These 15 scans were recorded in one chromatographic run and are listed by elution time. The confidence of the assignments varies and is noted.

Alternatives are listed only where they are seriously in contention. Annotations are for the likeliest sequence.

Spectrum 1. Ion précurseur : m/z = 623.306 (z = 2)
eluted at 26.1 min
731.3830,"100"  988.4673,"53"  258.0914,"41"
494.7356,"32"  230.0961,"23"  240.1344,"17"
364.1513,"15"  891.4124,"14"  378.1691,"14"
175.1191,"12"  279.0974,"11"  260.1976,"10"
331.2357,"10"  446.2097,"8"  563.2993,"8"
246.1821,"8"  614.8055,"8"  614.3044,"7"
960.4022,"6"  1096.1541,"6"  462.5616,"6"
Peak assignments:
175.1191  y1 +R
563.2993  y4 +PQY
731.3830  y6 +PA
891.4124  y7 +C[Carbamidomethyl]
446.2097  y7^2
988.4673  y8 +P
494.7356  y8^2
240.1344  b2-18
614.3044  parent-18^2
230.0961  int(PC[Carbamidomethyl]-28)
258.0914  int(PC[Carbamidomethyl])
614.8055  parent-18^2 iso1
Suggested sequence: EKPC[Carbamidomethyl]PAPQYR
Certainty: 99%
Calculated mass: 1244.5972 Da
From protein: Radical SAM core domain-containing protein (aq_1958, O67770)
Location: 249-258
Order not fixed by the main ion series: E1-K2, P5-A6, P7-Y9

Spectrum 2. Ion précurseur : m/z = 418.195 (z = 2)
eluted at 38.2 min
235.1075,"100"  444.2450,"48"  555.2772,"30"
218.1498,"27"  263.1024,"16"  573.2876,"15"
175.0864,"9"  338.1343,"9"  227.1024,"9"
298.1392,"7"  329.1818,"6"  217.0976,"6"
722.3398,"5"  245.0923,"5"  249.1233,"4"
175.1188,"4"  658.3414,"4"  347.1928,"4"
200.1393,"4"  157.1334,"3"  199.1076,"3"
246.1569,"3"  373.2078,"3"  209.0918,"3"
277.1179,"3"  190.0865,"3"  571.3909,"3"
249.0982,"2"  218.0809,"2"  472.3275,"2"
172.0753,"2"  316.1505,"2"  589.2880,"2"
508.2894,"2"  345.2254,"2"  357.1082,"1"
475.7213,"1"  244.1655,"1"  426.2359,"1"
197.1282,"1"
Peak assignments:
218.1498  y2 +AK
347.1928  y3 +E
444.2450  y4 +P
573.2876  y5 +E
263.1024  b2 +DF
200.1393  y2-18
329.1818  y3-18
426.2359  y4-18
555.2772  y5-18
245.0923  b2-18
235.1075  a2
199.1076  int(EP-28)
209.0918  int(EP-18)
227.1024  int(EP)
249.1233  int(FE-28)
277.1179  int(FE)
298.1392  int(PEA)
Suggested sequence: DFEPEAK
Certainty: 99%
Calculated mass: 834.3759 Da
From protein: ATP synthase subunit alpha (atpA, O66907)
Location: 19-25
Order not fixed by the main ion series: D1-F2, A6-K7

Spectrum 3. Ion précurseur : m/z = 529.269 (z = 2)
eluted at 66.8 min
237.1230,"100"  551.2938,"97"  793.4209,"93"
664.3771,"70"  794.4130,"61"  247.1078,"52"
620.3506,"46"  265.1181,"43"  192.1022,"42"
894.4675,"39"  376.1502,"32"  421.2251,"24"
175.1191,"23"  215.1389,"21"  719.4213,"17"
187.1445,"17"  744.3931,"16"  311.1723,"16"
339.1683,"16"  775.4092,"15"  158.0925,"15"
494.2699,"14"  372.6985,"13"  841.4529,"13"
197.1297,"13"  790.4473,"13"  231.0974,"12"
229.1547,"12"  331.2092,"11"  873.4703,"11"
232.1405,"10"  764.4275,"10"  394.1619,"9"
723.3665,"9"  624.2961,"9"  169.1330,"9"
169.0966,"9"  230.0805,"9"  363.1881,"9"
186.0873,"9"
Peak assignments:
175.1191  y1 +R
232.1405  y2 +G
331.2092  y3 +V
494.2699  y4 +Y
551.2938  y5 +G
664.3771  y6 +I
793.4209  y7 +E
894.4675  y8 +T
265.1181  b2 +YT
394.1619  b3 +E
158.0925  y1-17
775.4092  y7-18
247.1078  b2-18
376.1502  b3-18
237.1230  a2
231.0974  int(TE)
Suggested sequence: YTEIGYVGR
Certainty: 99%
Calculated mass: 1056.5240 Da
From protein: ATP-dependent protease ATPase subunit HslU (hslU, O66574)
Location: 95-103
Order not fixed by the main ion series: none

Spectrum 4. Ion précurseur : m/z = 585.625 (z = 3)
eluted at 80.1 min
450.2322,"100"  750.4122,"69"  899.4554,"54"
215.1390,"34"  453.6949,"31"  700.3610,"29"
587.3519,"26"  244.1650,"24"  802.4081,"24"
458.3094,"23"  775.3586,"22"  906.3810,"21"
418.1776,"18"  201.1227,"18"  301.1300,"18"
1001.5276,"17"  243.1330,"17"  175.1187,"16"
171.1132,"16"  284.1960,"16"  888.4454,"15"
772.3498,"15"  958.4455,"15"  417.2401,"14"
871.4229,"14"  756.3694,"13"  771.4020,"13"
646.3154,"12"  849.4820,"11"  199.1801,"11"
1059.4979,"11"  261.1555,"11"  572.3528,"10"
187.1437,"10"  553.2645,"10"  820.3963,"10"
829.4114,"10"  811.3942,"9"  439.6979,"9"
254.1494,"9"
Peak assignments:
175.1187  y1 +R
458.3094  y4 +ALV
587.3519  y5 +E
750.4122  y6 +Y
849.4820  y7 +V
301.1300  b2 +YH
418.1776  b7^2
906.3810  b8 +A
453.6949  b8^2
284.1960  int(ALV)
Suggested sequence: YHPHGDQAVYEALVR
Certainty: 99%
Calculated mass: 1753.8536 Da
From protein: Type 2 topoisomerase subunit A (gyrA, O67108)
Location: 76-90
Order not fixed by the main ion series: Y1-H2, P3-Q7, A12-V14

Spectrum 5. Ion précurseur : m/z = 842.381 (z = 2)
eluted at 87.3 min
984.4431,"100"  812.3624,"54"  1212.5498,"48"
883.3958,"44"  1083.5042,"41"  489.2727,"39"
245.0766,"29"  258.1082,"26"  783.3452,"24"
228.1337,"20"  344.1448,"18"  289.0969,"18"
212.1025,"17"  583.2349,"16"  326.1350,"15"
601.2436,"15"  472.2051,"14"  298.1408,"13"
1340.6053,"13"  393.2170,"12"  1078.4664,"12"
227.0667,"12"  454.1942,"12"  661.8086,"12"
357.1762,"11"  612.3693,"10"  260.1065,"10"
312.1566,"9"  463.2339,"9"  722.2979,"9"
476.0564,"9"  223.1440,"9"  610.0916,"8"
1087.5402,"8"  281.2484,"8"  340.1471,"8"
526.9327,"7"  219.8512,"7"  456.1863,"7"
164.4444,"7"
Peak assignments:
463.2339  y4
812.3624  y7 +GYE
883.3958  y8 +A
984.4431  y9 +T
1083.5042  y10 +V
1212.5498  y11 +E
1340.6053  y12 +Q
245.0766  b2 +ED
344.1448  b3 +V
472.2051  b4 +Q
601.2436  b5 +E
661.8086  y12-18^2
227.0667  b2-18
326.1350  b3-18
454.1942  b4-18
583.2349  b5-18
783.3452  b7-18
228.1337  int(VQ)
258.1082  int(QE)
357.1762  int(VQE)
Suggested sequence: EDVQEVTAGYEC[Carbamidomethyl]GVK
Certainty: 99%
Calculated mass: 1682.7458 Da
From protein: Translation initiation factor IF-2 (infB, O67825)
Location: 766-780
Order not fixed by the main ion series: E1-D2, G9-E11, C12-K15

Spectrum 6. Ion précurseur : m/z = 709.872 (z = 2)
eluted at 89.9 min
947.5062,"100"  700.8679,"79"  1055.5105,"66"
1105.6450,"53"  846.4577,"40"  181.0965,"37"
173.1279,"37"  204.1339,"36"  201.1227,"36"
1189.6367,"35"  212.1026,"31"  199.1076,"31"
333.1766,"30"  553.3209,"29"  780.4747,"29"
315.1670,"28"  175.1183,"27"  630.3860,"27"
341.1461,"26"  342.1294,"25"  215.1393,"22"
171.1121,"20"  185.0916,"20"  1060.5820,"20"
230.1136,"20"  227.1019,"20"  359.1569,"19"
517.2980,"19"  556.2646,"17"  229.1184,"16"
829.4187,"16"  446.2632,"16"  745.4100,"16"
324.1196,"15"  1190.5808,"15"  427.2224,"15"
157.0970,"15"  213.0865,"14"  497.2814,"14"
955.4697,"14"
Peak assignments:
204.1339  y2 +GK
333.1766  y3 +E
446.2632  y4 +I
517.2980  y5 +A
630.3860  y6 +L
745.4100  y7 +D
846.4577  y8 +T
947.5062  y9 +T
1060.5820  y10 +I
1189.6367  y11 +E
230.1136  b2 +QT
359.1569  b3 +E
315.1670  y3-18
212.1026  b2-18
213.0865  b2-17
341.1461  b3-18
342.1294  b3-17
556.2646  b5-17
955.4697  b9-18
700.8679  parent-18^2
201.1227  int(DL-28)
215.1393  int(IT)
229.1184  int(DL)
Suggested sequence: QTEITTDLAIEGK
Certainty: 99%
Calculated mass: 1417.7300 Da
From protein: Flagellar hook protein FlgE (flgE, O67711)
Location: 84-96
Order not fixed by the main ion series: Q1-T2, G12-K13

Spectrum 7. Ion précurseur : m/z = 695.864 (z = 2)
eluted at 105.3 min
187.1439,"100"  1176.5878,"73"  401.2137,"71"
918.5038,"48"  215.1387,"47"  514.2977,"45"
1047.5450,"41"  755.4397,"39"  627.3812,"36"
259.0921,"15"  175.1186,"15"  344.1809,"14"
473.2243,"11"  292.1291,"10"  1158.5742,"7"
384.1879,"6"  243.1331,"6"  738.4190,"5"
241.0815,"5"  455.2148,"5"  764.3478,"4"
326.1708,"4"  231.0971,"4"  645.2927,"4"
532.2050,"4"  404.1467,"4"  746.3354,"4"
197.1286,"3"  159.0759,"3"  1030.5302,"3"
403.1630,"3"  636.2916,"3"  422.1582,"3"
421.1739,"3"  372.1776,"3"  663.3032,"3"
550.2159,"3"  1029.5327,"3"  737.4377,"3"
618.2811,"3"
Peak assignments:
175.1186  y1 +R
401.2137  y3 +PE
514.2977  y4 +L
627.3812  y5 +I
755.4397  y6 +Q
918.5038  y7 +Y
1047.5450  y8 +E
1176.5878  y9 +E
215.1387  b2 +TL
344.1809  b3 +E
473.2243  b4 +E
636.2916  b5 +Y
764.3478  b6 +Q
384.1879  y3-17
738.4190  y6-17
1029.5327  y8-18
1158.5742  y9-18
197.1286  b2-18
326.1708  b3-18
455.2148  b4-18
618.2811  b5-18
746.3354  b6-18
187.1439  a2
231.0971  int(EE-28)
241.0815  int(EE-18)
243.1331  int(LE)
259.0921  int(EE)
292.1291  int(YQ)
372.1776  int(LEE)
403.1630  int(EYQ-18)
404.1467  int(EEY-18)
421.1739  int(EYQ)
422.1582  int(EEY)
550.2159  int(EEYQ)
1030.5302  y8-18 iso1
Suggested sequence: TLEEYQILPER
Certainty: 99%
Calculated mass: 1389.7140 Da
From protein: Uncharacterized protein aq_1029 (aq_1029, O67138)
Location: 68-78
Order not fixed by the main ion series: T1-L2, P9-E10

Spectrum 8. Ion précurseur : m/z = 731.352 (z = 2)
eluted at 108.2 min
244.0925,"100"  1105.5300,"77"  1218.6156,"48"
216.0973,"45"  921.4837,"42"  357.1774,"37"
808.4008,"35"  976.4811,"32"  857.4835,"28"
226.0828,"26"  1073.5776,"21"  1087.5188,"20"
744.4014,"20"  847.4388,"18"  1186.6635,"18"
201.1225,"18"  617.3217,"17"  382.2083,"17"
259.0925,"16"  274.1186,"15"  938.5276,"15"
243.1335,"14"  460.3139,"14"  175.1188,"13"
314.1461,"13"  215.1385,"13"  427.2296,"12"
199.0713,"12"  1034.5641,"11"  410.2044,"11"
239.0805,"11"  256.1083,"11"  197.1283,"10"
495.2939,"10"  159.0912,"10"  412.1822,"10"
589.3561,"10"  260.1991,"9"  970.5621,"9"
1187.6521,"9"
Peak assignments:
260.1991  y2 +IK
460.3139  y4 +SL
589.3561  y5 +E
847.4388  y7 +EE
976.4811  y8 +E
1105.5300  y9 +E
1218.6156  y10 +I
244.0925  b2 +NE
357.1774  b3 +I
1087.5188  y9-18
226.0828  b2-18
216.0973  a2
201.1225  int(SL)
215.1385  int(EI-28)
243.1335  int(EI)
259.0925  int(EE)
Suggested sequence: NEIEEEEESLIK
Certainty: 99%
Calculated mass: 1460.6882 Da
From protein: Cation transporting ATPase (E1-E2 family) (ctrA1, O66938)
Location: 38-49
Order not fixed by the main ion series: N1-E2, S9-L10, I11-K12

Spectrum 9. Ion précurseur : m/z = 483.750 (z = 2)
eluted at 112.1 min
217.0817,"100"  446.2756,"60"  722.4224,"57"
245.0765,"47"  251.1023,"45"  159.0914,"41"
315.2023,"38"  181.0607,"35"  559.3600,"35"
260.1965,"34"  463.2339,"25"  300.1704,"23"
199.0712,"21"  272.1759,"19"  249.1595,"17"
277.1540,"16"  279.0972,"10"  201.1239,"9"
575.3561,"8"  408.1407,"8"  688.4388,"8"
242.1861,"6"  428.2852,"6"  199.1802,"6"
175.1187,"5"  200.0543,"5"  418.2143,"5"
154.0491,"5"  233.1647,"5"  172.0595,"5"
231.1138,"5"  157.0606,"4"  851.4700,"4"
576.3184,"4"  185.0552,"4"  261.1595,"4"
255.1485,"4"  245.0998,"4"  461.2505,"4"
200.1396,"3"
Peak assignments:
260.1965  y2 +LK
446.2756  y3 +W
559.3600  y4 +I
722.4224  y5 +Y
851.4700  y6 +E
245.0765  b2 +DE
408.1407  b3 +Y
242.1861  y2-18
217.0817  a2
249.1595  int(YI-28)
272.1759  int(IW-28)
277.1540  int(YI)
300.1704  int(IW)
463.2339  int(YIW)
576.3184  int(YIWL)
159.0914  W immonium
Suggested sequence: DEYIWLK
Certainty: 99%
Calculated mass: 965.4858 Da
From protein: Adenylosuccinate synthetase (purA, O67321)
Location: 416-422
Order not fixed by the main ion series: L6-K7

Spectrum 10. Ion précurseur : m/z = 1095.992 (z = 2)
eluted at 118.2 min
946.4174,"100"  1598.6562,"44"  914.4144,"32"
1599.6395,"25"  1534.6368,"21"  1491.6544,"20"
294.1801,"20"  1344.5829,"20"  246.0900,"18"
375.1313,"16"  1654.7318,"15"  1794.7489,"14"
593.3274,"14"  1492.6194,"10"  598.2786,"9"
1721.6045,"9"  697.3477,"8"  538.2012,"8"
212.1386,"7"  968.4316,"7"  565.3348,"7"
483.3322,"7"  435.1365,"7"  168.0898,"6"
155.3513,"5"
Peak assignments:
1598.6562  y13
1794.7489  y15 +PV
946.4174  y16^2 +P
593.3274  b6
1654.7318  b15
914.4144  y16-64^2
565.3348  a6
294.1801  int(PPV)
Suggested sequence: GELPPVPM[Oxidation]EETVEETTEC[Carbamidomethyl]K
Certainty: 60%
Competing matches: something unlisted [40%]

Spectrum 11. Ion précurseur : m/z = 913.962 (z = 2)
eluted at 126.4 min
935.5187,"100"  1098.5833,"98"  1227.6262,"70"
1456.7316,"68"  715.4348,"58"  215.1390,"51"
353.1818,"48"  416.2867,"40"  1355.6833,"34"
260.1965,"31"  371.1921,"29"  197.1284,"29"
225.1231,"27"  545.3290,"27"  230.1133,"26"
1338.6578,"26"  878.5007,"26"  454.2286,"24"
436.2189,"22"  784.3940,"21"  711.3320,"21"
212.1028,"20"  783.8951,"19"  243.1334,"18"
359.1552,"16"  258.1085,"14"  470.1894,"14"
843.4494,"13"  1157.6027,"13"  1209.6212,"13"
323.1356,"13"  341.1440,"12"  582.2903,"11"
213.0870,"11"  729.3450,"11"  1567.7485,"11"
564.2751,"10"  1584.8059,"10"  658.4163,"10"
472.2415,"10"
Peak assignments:
260.1965  y2 +LK
416.2867  y4 +GV
545.3290  y5 +E
658.4163  y6 +L
715.4348  y7 +G
878.5007  y8 +Y
935.5187  y9 +G
1098.5833  y10 +Y
1227.6262  y11 +E
1355.6833  y12 +Q
1456.7316  y13 +T
243.1334  b2 +EI
371.1921  b3 +Q
472.2415  b4 +T
729.3450  b6 +QE
1209.6212  y11-18
1338.6578  y12-17
783.8951  y14-18^2
225.1231  b2-18
353.1818  b3-18
454.2286  b4-18
582.2903  b5-18
711.3320  b6-18
215.1390  a2
212.1028  int(QT-18)
230.1133  int(QT)
258.1085  int(QE)
341.1440  int(TQE-18)
359.1552  int(TQE)
784.3940  y14-18^2 iso1
Suggested sequence: EIQTQEYGYGLEGVLK
Certainty: 99%
Calculated mass: 1825.9098 Da
From protein: Glycogen synthase (glgA, O66935)
Location: 214-229
Order not fixed by the main ion series: E1-I2, G13-V14, L15-K16

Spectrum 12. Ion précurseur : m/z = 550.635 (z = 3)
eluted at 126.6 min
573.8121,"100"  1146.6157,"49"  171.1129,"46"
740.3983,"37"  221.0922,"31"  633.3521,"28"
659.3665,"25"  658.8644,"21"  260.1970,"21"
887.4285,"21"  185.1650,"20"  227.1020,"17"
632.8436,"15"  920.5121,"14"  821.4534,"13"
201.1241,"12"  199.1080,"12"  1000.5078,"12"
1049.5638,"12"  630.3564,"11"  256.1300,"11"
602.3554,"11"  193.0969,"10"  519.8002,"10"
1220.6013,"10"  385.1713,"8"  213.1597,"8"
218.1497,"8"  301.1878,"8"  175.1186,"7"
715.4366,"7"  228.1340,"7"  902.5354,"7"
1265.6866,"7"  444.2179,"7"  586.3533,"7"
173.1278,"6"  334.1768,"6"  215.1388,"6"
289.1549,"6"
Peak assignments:
260.1970  y2 +IK
821.4534  y6
1049.5638  y8 +EV
1146.6157  y9 +P
573.8121  y9^2
630.3564  y10^2 +L
658.8644  y11^2 +G
740.3983  y12^2 +Y
171.1129  b2 +AV
334.1768  b3 +Y
193.0969  int(YG-28)
199.1080  int(PE-28)
221.0922  int(YG)
227.1020  int(PE)
659.3665  y11^2 iso1
Suggested sequence: AVYGLPEVFREEIK
Certainty: 99%
Calculated mass: 1648.8825 Da
From protein: N-acetyl-gamma-glutamyl-phosphate reductase (argC, O67724)
Location: 128-141
Order not fixed by the main ion series: A1-V2, E7-V8, F9-E12, I13-K14

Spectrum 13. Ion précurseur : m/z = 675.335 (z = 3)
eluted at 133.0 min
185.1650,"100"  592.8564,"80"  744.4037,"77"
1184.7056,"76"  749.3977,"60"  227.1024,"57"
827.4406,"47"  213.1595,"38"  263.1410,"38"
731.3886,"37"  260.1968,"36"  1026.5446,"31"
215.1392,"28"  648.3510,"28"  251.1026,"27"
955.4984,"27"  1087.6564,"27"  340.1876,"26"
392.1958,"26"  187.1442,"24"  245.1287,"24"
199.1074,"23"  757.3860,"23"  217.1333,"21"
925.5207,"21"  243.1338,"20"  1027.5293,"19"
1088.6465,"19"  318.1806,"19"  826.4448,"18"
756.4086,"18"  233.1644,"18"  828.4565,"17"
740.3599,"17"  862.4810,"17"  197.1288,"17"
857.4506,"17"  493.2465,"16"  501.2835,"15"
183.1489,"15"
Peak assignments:
260.1968  y2 +LK
756.4086  y6
827.4406  y7 +A
955.4984  y8 +Q
1026.5446  y9 +A
213.1595  b2 +VI
185.1650  a2
Suggested sequence: VIYSSADDFAQAMVEHLK
Certainty: 90%
Calculated mass: 2022.9721 Da
From protein: Chromosomal replication initiator protein DnaA (dnaA, O66659)
Location: 143-160
Order not fixed by the main ion series: V1-I2, Y3-F9, M13-H16, L17-K18
Looks chimeric with: AGKPFFTIEPEIVDKDGNKVPPNTVGFLVIK/5 at m/z 674.77, with b5 501.2835, b6 648.3510, b7 749.3977, b8 862.4810, y10 1087.6564, y11 1184.7056

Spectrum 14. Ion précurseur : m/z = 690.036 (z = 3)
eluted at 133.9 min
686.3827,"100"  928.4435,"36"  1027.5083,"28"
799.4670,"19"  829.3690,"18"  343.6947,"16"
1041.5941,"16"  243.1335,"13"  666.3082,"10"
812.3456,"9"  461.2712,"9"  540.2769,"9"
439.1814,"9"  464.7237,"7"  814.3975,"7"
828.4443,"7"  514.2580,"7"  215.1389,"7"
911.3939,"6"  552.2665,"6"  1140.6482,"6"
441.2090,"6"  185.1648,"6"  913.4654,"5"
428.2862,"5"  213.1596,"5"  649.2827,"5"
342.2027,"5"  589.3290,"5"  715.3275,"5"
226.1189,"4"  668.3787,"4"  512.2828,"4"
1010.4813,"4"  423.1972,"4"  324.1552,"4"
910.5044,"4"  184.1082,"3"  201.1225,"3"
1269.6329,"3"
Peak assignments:
461.2712  y5
589.3290  y6 +Q
686.3827  y7 +P
343.6947  y7^2
799.4670  y8 +I
1041.5941  y10 +IE
666.3082  b6
829.3690  b7 +Y
928.4435  b8 +V
1027.5083  b9 +V
1269.6329  b11 +IE
910.5044  y9-18
649.2827  b6-17
812.3456  b7-17
1010.4813  b9-17
184.1082  a2
185.1648  int(VI-28)
213.1596  int(VI)
215.1389  int(IE-28)
226.1189  int(PQ)
243.1335  int(IE)
324.1552  int(PPE)
342.2027  int(VIE)
439.1814  int(PPED)
441.2090  int(PQGSA)
540.2769  int(PQGSAV)
552.2665  int(PPEDI)
715.3275  int(PPEDIY)
Suggested sequence: NPPEDIYVVIEIPQGSAVK
Certainty: 90%
Calculated mass: 2067.0888 Da
From protein: Inorganic pyrophosphatase (ppa, O67501)
Location: 11-29
Order not fixed by the main ion series: N1-I6, I10-E11, G15-K19

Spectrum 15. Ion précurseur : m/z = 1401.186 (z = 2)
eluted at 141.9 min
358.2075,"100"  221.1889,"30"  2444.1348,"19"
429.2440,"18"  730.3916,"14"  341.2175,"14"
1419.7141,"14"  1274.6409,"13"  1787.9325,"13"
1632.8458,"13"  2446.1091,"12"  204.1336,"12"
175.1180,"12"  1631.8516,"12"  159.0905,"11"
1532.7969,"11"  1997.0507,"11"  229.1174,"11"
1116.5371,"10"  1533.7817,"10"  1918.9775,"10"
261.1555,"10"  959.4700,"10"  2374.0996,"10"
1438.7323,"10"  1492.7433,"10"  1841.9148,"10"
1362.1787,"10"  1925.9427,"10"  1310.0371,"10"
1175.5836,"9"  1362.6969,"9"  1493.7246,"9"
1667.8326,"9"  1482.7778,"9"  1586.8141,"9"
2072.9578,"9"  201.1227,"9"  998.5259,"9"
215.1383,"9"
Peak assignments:
204.1336  y2 +GK
261.1555  y3 +G
358.2075  y4 +P
429.2440  y5 +A
730.3916  y8 +GML
1419.7141  y13
1532.7969  y14 +L
1631.8516  y15 +V
1787.9325  y17 +GV
1918.9775  y18 +M
229.1174  b2 +VE
2444.1348  b21
201.1227  a2
1632.8458  y15 iso1
Suggested sequence: VEETFNYMGVVLHELYFGMLAPGGK
Certainty: 90%
Calculated mass: 2800.3604 Da
From protein: Superoxide dismutase [Fe] (sodB, O67470)
Location: 70-94
Order not fixed by the main ion series: V1-E2, E3-Y7, G9-V10, H13-F17, G18-L20, G24-K25

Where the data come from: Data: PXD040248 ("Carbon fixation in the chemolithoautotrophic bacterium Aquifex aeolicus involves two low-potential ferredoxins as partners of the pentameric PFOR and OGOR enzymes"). The origin of the sample is Aquifex aeolicus. Recorded for this sample: strain: VF5; material: cells; medium: SME mineral medium with thiosulfate under H2/CO2; time: late exponential phase; extract: total protein extract (5% SDS), S-Trap digestion. Enzymatic digestion was performed using trypsin. The measurements used Q Exactive as the mass spectrometer and HCD for fragmentation.